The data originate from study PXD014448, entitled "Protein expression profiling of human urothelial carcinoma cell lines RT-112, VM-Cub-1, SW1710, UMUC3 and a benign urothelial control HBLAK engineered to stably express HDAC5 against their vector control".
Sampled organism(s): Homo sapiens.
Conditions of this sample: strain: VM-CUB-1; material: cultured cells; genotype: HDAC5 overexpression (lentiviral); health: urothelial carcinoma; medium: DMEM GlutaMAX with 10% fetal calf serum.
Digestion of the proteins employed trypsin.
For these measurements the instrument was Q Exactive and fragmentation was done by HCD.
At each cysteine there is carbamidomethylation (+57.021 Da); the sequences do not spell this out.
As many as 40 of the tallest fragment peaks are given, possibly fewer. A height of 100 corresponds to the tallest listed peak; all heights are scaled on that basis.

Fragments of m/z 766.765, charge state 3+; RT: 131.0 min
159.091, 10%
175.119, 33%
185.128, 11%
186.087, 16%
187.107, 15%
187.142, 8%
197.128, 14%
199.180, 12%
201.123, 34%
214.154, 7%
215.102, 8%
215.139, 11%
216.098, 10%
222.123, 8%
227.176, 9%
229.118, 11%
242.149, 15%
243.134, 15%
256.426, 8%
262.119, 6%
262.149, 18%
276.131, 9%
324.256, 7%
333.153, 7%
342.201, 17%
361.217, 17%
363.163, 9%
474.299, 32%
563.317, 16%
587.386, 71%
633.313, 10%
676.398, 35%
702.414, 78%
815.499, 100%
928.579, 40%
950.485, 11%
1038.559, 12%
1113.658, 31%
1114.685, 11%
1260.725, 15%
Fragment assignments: y_7 (815.499), y_6 (702.414), y_5 (587.386), y_8 (928.579), b_6 (676.398), int(SL) (201.123), y_1 (175.119), y_4 (474.299), y_10 (1113.658), y_2 (262.149), int(ILD) (342.201), y_3 (361.217), b_5 (563.317), int(GQ) (186.087), int(QI) (242.149), int(VS) (187.107), y_11 (1260.725), int(IL-CO) (199.180), b_9 (1038.559), int(LD) (229.118), int(AI) (185.128), int(SQ) (216.098), int(FSQ) (363.163), int(IL) (227.176), int(QF) (276.131), int(QFG) (333.153), int(QI-CO) (214.154)
Leading candidate: KSLYAIFSQFGQILDILVSR, very high
PTMs: none
Molecular formula: C108H172N26O29
Explained intensity: 84%
Cleavages seen: 12 of 19
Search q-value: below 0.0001
Protein match: U1 small nuclear ribonucleoprotein A (SNRPA, P09012)
Residues: 28-47
Taxon: Homo sapiens
Neutral mass: 2297.273 Da
Residues the ladder does not order: K1-A5, F7-Q9, G11-Q12